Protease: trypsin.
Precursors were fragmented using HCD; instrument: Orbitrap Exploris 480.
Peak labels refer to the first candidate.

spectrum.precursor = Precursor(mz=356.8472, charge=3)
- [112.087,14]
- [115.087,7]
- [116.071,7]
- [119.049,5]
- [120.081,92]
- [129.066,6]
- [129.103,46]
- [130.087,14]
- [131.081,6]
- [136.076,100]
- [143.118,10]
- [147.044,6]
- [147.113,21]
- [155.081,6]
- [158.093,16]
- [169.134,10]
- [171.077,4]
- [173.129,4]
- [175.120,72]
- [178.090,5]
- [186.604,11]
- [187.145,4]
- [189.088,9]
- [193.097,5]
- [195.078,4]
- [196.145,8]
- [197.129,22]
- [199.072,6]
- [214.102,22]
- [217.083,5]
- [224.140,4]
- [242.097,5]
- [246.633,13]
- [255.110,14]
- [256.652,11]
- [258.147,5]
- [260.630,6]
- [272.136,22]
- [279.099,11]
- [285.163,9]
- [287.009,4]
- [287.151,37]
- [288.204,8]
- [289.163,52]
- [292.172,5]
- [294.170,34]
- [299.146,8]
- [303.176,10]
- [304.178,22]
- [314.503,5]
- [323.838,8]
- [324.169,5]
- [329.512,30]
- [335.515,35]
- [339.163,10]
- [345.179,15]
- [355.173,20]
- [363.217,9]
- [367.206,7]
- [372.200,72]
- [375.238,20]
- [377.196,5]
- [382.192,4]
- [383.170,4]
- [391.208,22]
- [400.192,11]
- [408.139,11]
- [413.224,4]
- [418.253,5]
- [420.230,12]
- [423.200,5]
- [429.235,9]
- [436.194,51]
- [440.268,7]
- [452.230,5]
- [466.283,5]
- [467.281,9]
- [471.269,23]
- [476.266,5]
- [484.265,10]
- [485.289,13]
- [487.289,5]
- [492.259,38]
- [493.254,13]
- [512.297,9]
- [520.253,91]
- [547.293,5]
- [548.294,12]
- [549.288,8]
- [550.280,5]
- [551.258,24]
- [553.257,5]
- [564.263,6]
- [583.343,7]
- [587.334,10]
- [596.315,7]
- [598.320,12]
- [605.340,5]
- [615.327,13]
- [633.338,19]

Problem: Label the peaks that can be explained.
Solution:
175.120 y1 +R
289.163 y2 +N
436.194 y3 +M(+15.99)
549.288 y4 +L
304.178 b2 +FR
391.208 b3 +S
520.253 b4 +E
260.630 b4^2
633.338 b5 +L
158.093 y1-NH3
272.136 y2-NH3
372.200 y3-CH4SO
452.230 y7-H2O^2
287.151 b2-NH3
615.327 b5-H2O
363.217 a3
492.259 a4
605.340 a5
335.515 p-CH4SO^3
112.087 imm R-NH3
120.081 imm F

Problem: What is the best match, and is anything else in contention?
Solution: FRSELM(+15.99)NR
ID confidence: 0.99
Alternative assignments: nothing close